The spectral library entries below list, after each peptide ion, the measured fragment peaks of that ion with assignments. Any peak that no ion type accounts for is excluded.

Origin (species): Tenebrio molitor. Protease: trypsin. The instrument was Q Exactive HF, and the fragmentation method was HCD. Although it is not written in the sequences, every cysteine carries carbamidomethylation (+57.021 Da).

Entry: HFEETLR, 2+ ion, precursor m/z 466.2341
110.072:1.00 immonium H
120.081:0.05 immonium F
158.092:0.05 y1-NH3
175.119:0.20 y1
231.097:0.03 ET internal
257.140:0.23 a2
285.135:0.18 b2
389.254:0.06 y3
396.167:0.04 b3-H2O
500.284:0.07 y4-H2O
518.295:0.10 y4
629.328:0.04 y5-H2O
647.337:0.34 y5
794.406:0.58 y6
Chance of being right: 99%